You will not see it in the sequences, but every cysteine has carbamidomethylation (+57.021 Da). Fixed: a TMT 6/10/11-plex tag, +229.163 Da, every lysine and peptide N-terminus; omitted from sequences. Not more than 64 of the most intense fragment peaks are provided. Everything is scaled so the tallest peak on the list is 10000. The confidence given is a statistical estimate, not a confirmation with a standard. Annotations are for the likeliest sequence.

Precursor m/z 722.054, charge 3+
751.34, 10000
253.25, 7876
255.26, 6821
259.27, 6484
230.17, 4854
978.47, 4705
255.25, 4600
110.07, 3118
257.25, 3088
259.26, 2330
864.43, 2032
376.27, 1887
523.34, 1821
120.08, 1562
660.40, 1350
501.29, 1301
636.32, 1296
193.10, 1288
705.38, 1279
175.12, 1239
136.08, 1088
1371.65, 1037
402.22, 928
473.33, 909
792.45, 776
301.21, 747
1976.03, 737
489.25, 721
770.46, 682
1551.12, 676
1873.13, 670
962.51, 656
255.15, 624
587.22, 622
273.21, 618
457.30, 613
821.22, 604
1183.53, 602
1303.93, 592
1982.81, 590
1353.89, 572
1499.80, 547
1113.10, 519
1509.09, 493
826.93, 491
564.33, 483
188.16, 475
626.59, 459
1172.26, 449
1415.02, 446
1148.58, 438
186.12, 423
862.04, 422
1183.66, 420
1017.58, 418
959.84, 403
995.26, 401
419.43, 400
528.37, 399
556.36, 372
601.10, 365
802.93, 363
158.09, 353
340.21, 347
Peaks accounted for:
ion	m/z
imm. H	110.07
imm. F	120.08
whole tag	230.17
y1	376.27
b2	402.22
b3	489.25
y2	523.34
b4	636.32
y3	660.40
b5	751.34
b6	864.43
b7	978.47
b9	1148.58
First choice: GDSFDLNVALQDHFK - confident, 99%
Mods: only the fixed ones; Calculated monoisotopic mass: 2163.1366 Da; Share of listed intensity explained: 37%; Cleavages seen: 10 of 14; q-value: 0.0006; Protein: Adaptin ear-binding coat-associated protein 1/2 (MGAL_10B057998, A0A8B6GGL2); Position in protein: 112-126; Residues whose order the peaks leave open: G1-D2, V8-A9, L10-D12

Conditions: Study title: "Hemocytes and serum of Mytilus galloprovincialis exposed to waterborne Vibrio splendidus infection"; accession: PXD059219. Source species: Mytilus galloprovincialis. Sample details: run type: fraction series; material: hemocytes; tmt mix: 5 control and 5 Vibrio splendidus infected pools; fraction: high pH fraction 5. Digestion enzyme: trypsin. Spectra from LTQ Orbitrap Elite.